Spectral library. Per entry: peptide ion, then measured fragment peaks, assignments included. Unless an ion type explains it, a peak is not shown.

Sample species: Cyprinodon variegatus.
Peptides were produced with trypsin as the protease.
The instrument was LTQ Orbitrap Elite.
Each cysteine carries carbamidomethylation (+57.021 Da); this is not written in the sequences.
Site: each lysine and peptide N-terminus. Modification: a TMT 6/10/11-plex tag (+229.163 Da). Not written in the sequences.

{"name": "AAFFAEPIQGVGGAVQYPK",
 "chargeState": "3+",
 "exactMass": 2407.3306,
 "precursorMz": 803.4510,
 "peaks": {"183.149": [2051, "internal PI-CO"],"186.087": [908, "internal QG"],"211.145": [499, "internal PI"],"230.170": [3152, "cleaved tag"],"301.207": [690, "b1"],"339.202": [587, "internal PIQ"],"344.250": [702, "a2"],"372.244": [1061, "b2"],"376.275": [1159, "y1"],"473.328": [7808, "y2"],"495.292": [410, "internal PIQGV"],"519.313": [2013, "b3"],"636.391": [1555, "y3"],"638.386": [743, "a4"],"666.380": [4897, "b4"],"737.420": [4534, "b5"],"838.462": [1207, "a6"],"866.459": [10000, "b6"],"963.510": [1094, "b7"],"1076.592": [1467, "b8"]}}
Certainty: secure

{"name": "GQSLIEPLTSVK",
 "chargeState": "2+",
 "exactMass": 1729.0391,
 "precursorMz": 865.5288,
 "peaks": {"230.170": [10000, "cleaved tag"],"287.192": [1346, "b1"],"294.182": [522, "internal PLT-H2O"],"312.192": [497, "internal PLT"],"376.276": [4543, "y1"],"387.255": [1829, "a2"],"415.250": [2767, "b2"],"474.287": [2463, "a3"],"475.344": [1373, "y2"],"502.282": [6679, "b3"],"562.376": [1897, "y3"],"587.371": [5390, "a4"],"615.366": [9933, "b4"],"663.424": [2563, "y4"],"700.454": [1305, "a5"],"728.450": [4993, "b5"],"776.509": [791, "y5"],"829.495": [2084, "a6"],"857.492": [7623, "b6"],"873.557": [5171, "y6"],"954.541": [559, "b7"],"1002.603": [1008, "y7"],"1115.686": [625, "y8"],"1730.040": [5628, "prec"]}}
Certainty: secure

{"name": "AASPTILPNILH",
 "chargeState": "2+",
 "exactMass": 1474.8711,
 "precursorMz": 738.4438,
 "peaks": {"110.071": [3950, "imm(H)"],"156.077": [10000, "y1"],"211.143": [358, "internal LP"],"212.103": [5923, "internal PN"],"230.170": [3652, "cleaved tag"],"251.151": [519, "y2-H2O"],"269.161": [2161, "y2"],"273.213": [623, "a1"],"294.182": [346, "internal PTI-H2O"],"301.208": [1500, "b1"],"312.192": [337, "internal PTI"],"325.187": [2003, "internal LPN"],"344.249": [496, "a2"],"372.244": [1775, "b2"],"425.276": [298, "internal PTIL"],"431.281": [568, "a3"],"441.267": [402, "b3-H2O"],"459.276": [5171, "b3"],"629.383": [1646, "a5"],"639.366": [3027, "b5-H2O"],"657.377": [9277, "b5"],"742.466": [4048, "a6"],"752.450": [995, "b6-H2O"],"770.461": [8774, "b6"],"855.548": [359, "a7"],"883.544": [4568, "b7"],"1094.632": [731, "b9"]}}
Certainty: secure